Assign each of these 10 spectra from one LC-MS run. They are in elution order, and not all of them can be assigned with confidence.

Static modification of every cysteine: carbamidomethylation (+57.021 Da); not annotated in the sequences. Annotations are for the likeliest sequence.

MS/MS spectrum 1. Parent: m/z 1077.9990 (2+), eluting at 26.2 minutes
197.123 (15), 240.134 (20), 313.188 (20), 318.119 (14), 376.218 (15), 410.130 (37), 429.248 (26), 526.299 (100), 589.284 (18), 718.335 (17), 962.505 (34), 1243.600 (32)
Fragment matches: y(4) = 429.248, y(5) = 526.299, y(10) = 962.505, y(13)-H3PO4 = 1243.600
Interpretation: SLAASGAQQPDS(ph)PGGPQPPGQK
P(correct): 60%
Measured neutral mass: 2153.983 Da

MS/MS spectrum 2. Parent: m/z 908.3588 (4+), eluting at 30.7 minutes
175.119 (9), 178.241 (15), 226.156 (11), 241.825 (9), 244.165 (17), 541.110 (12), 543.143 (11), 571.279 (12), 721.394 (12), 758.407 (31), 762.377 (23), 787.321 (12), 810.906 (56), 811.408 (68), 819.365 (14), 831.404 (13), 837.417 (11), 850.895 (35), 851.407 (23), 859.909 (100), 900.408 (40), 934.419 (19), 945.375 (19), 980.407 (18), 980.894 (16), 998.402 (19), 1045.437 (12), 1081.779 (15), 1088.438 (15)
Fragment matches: y(1) = 175.119, y(6) = 762.377, y(13)^2 = 787.321, y(8) = 934.419, y(17)^2 = 980.407, y(9)-H2O = 1045.437, y(19)^2 = 1088.438
Interpretation: TPT(ph)PLM(ox)ANDSTETSEAGEEEEDHEGDSENKER
P(correct): 25%
Runners-up: T(ph)PTPLM(ox)ANDSTETSEAGEEEEDHEGDSENKER - 25%; TPTPLM(ox)ANDS(ph)TETSEAGEEEEDHEGDSENKER - 5%
These differ only in where the modification sits.
Measured neutral mass: 3629.406 Da

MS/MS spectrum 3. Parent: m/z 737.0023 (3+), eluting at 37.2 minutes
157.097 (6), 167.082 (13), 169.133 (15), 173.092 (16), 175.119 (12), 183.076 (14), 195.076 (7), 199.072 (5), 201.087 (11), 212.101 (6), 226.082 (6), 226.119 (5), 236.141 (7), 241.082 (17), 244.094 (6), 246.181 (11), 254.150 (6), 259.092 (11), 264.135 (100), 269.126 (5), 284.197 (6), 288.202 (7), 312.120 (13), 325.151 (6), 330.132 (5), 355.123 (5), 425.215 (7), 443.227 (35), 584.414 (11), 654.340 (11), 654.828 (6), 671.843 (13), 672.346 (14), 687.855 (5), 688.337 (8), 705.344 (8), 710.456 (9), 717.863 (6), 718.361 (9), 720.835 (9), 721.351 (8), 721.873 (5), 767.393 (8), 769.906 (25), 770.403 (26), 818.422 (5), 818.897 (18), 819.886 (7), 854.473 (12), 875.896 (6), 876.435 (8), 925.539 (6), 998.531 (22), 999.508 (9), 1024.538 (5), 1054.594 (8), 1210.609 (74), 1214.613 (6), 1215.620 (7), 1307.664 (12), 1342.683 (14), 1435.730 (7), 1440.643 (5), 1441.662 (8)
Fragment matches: a(2) = 173.092, b(2)-H2O = 183.076, b(2) = 201.087, y(2) = 246.181, internal PVG = 254.150, y(5)-NH3^2 = 284.197, b(3)-H2O = 312.120, b(3) = 330.132, y(5) = 584.414, y(13)-H3PO4^2 = 671.843, y(13)-H3PO4^2+i = 672.346, y(7)-H3PO4 = 710.456, y(13)^2 = 720.835, y(15)-H3PO4^2 = 769.906, y(15)-H3PO4^2+i = 770.403, y(15)^2 = 818.897, y(16)^2 = 875.896, y(9)-H3PO4 = 925.539, y(10)-H3PO4 = 1054.594, y(11)-H3PO4 = 1214.613, y(11)-H3PO4+i = 1215.620, y(13)-H3PO4 = 1342.683, y(13) = 1440.643
Interpretation: EAEENPVGACESQGS(ph)PLKVK
P(correct): 95%
Runners-up: EAEENPVGACES(ph)QGSPLKVK - 5%
These differ only in where the modification sits.
Theoretical neutral mass: 2207.9770 Da | Explained intensity: 33% | Bond coverage: 7 of 19 | Measured neutral mass: 2207.985 Da

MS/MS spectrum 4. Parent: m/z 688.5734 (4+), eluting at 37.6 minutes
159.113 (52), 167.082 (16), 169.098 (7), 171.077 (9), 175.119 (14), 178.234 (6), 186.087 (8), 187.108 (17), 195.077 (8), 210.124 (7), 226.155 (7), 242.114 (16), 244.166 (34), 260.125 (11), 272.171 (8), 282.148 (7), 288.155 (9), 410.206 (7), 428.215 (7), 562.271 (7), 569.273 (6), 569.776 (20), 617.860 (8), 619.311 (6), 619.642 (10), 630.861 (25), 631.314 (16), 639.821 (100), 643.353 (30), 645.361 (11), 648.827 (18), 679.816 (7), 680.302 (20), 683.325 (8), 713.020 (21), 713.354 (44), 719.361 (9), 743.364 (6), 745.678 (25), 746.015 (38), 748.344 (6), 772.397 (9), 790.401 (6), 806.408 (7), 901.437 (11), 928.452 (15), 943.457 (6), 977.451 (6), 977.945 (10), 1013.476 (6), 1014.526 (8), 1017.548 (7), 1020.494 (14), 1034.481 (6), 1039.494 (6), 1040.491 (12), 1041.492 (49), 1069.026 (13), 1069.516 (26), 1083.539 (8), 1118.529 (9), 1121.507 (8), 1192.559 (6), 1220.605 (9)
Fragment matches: a(2) = 159.113, b(2)-H2O = 169.098, y(1) = 175.119, b(2) = 187.108, internal TSA-H2O = 242.114, internal TSA = 260.125, b(3) = 288.155, b(5)-H2O = 428.215, y(6) = 643.353, y(13)-H3PO4^2 = 743.364, y(20)^3 = 745.678, y(20)^3+i = 746.015, y(7) = 772.397, y(8) = 901.437, y(17)-H3PO4^2 = 928.452, y(17)^2 = 977.451, y(17)^2+i = 977.945, y(9) = 1014.526, y(19)-H3PO4^2 = 1020.494, y(20)-H3PO4^2 = 1069.026, y(10)-H3PO4 = 1083.539, y(11)-H3PO4 = 1220.605
Interpretation: SVTSAAPPSPATTHQHS(ph)LEEPSNGIR
P(correct): 98%
Theoretical neutral mass: 2750.2661 Da | Explained intensity: 35% | Bond coverage: 9 of 25 | Measured neutral mass: 2750.264 Da

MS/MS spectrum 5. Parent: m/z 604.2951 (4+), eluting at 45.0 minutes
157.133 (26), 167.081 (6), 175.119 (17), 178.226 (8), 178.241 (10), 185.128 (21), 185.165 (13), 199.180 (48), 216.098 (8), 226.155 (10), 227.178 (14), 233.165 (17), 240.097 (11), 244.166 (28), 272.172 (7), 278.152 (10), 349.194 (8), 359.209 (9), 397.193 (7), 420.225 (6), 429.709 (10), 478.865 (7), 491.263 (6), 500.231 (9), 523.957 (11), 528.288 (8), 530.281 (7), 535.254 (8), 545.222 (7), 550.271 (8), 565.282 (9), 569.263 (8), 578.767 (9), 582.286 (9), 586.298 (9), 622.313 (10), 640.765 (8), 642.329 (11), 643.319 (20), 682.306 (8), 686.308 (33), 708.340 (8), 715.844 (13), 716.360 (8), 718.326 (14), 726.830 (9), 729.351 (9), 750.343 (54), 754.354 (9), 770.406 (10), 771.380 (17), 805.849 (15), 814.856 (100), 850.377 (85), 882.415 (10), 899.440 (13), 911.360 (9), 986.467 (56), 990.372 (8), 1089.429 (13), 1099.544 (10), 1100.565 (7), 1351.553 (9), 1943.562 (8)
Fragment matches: a(2) = 199.180, y(2)-H2O = 226.155, b(2) = 227.178, y(2) = 244.166, b(9)^2 = 500.231, y(4) = 528.288, y(9)^2 = 550.271, b(11)-NH3^2 = 578.767, y(5) = 643.319, y(13)^2 = 708.340, y(6)-NH3 = 754.354, y(6) = 771.380, y(7)-NH3 = 882.415, y(7) = 899.440, y(8) = 986.467, y(9) = 1099.544
Interpretation: IIVNSHS(ph)PASSAAISQQDFHPK
P(correct): 70%
Runners-up: IIVNS(ph)HSPASSAAISQQDFHPK - 15%
These differ only in where the modification sits.
Measured neutral mass: 2413.151 Da

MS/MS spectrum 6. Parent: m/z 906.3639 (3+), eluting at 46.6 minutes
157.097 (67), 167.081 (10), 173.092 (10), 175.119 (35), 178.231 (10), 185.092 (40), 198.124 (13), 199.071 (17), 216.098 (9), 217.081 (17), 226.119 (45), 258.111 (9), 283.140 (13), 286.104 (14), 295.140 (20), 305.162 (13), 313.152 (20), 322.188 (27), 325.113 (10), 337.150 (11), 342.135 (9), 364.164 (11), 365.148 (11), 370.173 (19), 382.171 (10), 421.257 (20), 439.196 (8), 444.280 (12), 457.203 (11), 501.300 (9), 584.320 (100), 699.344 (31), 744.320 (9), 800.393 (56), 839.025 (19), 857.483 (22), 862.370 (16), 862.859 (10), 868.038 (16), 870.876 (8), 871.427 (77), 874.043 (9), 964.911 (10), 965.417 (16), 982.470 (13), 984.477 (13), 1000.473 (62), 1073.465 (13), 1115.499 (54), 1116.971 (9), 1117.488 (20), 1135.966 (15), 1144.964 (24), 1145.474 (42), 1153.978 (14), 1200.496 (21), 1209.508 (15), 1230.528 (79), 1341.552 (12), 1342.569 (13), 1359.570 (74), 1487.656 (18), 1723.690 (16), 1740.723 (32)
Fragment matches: a(2) = 157.097, b(2)-H2O = 167.081, internal AT = 173.092, y(1) = 175.119, b(2) = 185.092, internal PQ-CO = 198.124, internal SE-H2O = 199.071, internal SE = 217.081, internal PQ = 226.119, internal PQG = 283.140, b(3)-H2O = 295.140, y(2)-NH3 = 305.162, b(3) = 313.152, y(2) = 322.188, b(4) = 370.173, y(3) = 421.257, b(5)-H2O = 439.196, b(5) = 457.203, y(4) = 584.320, y(5) = 699.344, y(6) = 800.393, y(7) = 871.427, y(8)-H2O = 982.470, y(8) = 1000.473, y(9) = 1115.499, y(21)-H3PO4^2 = 1153.978, y(10) = 1230.528, y(11)-H2O = 1341.552, y(11) = 1359.570, y(12) = 1487.656
Interpretation: SPQGSSES(ph)TSSDKEDDEATDYVFR
P(correct): 30%
Runners-up: SPQGSSESTS(ph)SDKEDDEATDYVFR - 20%; SPQGSSESTSS(ph)DKEDDEATDYVFR - 15%; SPQGSS(ph)ESTSSDKEDDEATDYVFR - 15%
These differ only in where the modification sits.
Measured neutral mass: 2716.070 Da

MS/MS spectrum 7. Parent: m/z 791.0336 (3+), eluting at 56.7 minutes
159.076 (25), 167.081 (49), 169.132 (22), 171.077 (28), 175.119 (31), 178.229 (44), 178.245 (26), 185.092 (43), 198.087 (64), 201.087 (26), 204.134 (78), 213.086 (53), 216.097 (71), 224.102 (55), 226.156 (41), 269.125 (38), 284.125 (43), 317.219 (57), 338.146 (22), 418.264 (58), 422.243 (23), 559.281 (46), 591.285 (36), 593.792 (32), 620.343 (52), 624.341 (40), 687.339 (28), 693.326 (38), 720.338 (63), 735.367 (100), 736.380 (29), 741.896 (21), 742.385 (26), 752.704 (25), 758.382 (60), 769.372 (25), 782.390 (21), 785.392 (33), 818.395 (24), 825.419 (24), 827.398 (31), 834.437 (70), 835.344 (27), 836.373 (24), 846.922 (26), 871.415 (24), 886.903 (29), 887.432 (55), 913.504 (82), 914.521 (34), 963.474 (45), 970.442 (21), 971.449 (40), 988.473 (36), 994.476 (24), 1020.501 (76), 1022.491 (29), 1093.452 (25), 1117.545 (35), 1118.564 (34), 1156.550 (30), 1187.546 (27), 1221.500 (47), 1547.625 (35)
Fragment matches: internal SA = 159.076, b(3)-H2O = 198.087, internal AE = 201.087, y(2) = 204.134, b(3) = 216.097, b(4)-H2O = 269.125, internal PGE = 284.125, y(3) = 317.219, y(4) = 418.264, y(11)^2 = 559.281, y(12)-H3PO4^2 = 593.792, y(6) = 620.343, b(8) = 687.339, b(16)-H3PO4^2 = 720.338, y(7) = 735.367, b(9) = 758.382, b(18)-H3PO4^2 = 827.398, y(8) = 834.437, b(10) = 887.432, y(9) = 963.474, b(11)-NH3 = 971.449, b(11) = 988.473, y(10) = 1020.501, y(11) = 1117.545, b(13)-H3PO4 = 1156.550
Interpretation: AGSASQGKAETVS(ph)PGEVDAMTLGK
P(correct): 99%
Theoretical neutral mass: 2370.0774 Da | Explained intensity: 50% | Bond coverage: 14 of 23 | Measured neutral mass: 2370.079 Da

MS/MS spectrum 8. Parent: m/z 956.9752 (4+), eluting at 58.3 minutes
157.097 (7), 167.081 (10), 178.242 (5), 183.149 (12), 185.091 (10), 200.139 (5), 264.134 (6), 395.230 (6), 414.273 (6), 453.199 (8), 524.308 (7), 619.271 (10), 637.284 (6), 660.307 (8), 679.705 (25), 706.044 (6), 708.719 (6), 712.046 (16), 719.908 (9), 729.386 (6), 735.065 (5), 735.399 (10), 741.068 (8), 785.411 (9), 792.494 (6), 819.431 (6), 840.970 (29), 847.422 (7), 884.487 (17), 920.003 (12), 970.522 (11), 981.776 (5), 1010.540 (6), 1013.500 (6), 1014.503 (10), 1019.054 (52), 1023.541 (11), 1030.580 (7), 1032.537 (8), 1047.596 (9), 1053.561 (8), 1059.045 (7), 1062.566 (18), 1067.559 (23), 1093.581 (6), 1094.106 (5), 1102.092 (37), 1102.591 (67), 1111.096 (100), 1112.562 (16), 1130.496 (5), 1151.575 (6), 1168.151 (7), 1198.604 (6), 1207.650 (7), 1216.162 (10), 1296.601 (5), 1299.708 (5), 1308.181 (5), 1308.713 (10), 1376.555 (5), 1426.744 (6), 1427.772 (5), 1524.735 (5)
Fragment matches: internal PS-CO = 157.097, internal PS-H2O = 167.081, internal PS = 185.091, internal AK = 200.139, internal PLPS = 395.230, b(4) = 414.273, internal PPEE = 453.199, y(10)^2 = 524.308, b(6)-H2O = 660.307, y(20)^3 = 679.705, y(21)^3 = 708.719, y(22)^3 = 741.068, y(7) = 792.494, y(16)^2 = 840.970, y(17)^2 = 884.487, y(18)^2 = 920.003, y(19)^2 = 970.522, y(20)-NH3^2 = 1010.540, y(20)^2 = 1019.054, y(10)-NH3 = 1030.580, b(10)-H3PO4 = 1032.537, y(10) = 1047.596, y(21)-H2O^2 = 1053.561, y(21)^2 = 1062.566, y(22)-H2O^2 = 1102.092, y(22)-NH3^2 = 1102.591, y(22)^2 = 1111.096, b(10) = 1130.496, y(24)-NH3^2 = 1207.650, y(24)^2 = 1216.162, b(12)-H3PO4 = 1296.601, b(12)-H2O = 1376.555
Interpretation: IAKTPS(ph)PPEEPS(ph)PLPSPTASPNHTLAPASPAPVRPR
P(correct): 80%
Runners-up: IAKT(ph)PSPPEEPS(ph)PLPSPTASPNHTLAPASPAPVRPR - 5%
These differ only in where the modification sits.
Measured neutral mass: 3823.872 Da

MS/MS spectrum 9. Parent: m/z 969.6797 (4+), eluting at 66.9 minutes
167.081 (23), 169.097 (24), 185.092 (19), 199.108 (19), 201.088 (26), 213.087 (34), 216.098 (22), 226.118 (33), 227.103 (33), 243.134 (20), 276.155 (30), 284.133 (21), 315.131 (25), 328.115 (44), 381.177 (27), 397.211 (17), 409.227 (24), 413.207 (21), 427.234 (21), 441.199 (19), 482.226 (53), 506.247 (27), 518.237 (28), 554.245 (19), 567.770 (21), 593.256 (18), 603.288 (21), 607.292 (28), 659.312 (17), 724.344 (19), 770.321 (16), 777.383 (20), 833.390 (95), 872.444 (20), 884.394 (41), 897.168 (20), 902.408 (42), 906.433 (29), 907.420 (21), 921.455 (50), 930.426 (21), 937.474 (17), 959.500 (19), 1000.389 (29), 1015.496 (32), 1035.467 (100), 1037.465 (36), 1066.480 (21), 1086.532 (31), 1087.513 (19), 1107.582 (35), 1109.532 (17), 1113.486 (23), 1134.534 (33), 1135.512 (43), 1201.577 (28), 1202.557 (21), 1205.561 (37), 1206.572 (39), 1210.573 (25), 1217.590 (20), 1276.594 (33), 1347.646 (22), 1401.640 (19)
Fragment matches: b(2) = 169.097, y(2) = 276.155, internal AQD = 315.131, internal PDD = 328.115, internal PDDL = 441.199, b(5) = 482.226, y(4) = 506.247, internal PPTEE = 554.245, y(5) = 607.292, b(8) = 777.383, y(7) = 833.390, y(8)-H3PO4 = 902.408, b(9) = 906.433, y(8) = 1000.389, y(9)-H3PO4 = 1015.496, b(10) = 1035.467, y(10)-H3PO4 = 1086.532, y(9) = 1113.486, b(11) = 1134.534, y(11)-H3PO4 = 1201.577, b(12) = 1205.561, b(12)+i = 1206.572, b(13) = 1276.594
Interpretation: APSPEPPTEEVAAETNSTPDDLEAQDALS(ph)PETTEEK
P(correct): 90%
Theoretical neutral mass: 3874.6681 Da | Explained intensity: 46% | Bond coverage: 14 of 35 | Measured neutral mass: 3874.690 Da

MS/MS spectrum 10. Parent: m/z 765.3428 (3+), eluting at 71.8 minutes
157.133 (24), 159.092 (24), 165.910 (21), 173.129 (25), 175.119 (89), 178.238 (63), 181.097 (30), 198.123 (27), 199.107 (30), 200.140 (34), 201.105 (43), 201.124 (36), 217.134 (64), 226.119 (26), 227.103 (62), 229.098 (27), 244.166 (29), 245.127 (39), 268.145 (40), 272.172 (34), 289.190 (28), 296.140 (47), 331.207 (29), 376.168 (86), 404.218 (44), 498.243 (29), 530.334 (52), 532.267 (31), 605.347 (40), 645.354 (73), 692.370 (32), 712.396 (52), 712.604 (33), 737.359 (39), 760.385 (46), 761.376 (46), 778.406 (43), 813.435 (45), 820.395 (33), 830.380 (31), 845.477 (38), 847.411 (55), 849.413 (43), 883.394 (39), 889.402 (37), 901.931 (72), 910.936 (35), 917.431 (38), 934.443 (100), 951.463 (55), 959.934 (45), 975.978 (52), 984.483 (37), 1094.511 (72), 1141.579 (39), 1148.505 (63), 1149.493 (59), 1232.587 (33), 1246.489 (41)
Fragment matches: y(2)-H2O = 200.140, a(2) = 201.105, y(2)-NH3 = 201.124, b(2) = 229.098, y(3) = 289.190, b(3) = 376.168, y(4) = 404.218, y(5) = 532.267, y(6) = 645.354, y(8) = 845.477, y(18)-H3PO4^2 = 910.936, b(9)-NH3 = 934.443, b(9) = 951.463, y(18)^2 = 959.934, y(19)-H3PO4^2 = 984.483
Interpretation: MPFPVNHGASS(ph)EDSLLQDAAK
P(correct): 55%
Runners-up: MPFPVNHGAS(ph)SEDSLLQDAAK - 35%
These differ only in where the modification sits.
Measured neutral mass: 2293.007 Da

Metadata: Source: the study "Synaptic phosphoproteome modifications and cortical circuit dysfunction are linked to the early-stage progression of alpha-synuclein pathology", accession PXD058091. The biological source of the sample is Mus musculus. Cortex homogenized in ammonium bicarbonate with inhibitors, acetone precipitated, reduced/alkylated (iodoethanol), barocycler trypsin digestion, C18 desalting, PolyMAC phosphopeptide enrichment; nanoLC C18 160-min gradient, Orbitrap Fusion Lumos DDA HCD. Sample details: strain: C57; material: sensorimotor cortex homogenate; treatment: monomeric alpha-synuclein (control); time: 3 months post-injection; extract: phosphopeptide enrichment (PolyMAC). Protease: trypsin. Instrument = Orbitrap Fusion Lumos; fragmentation = HCD.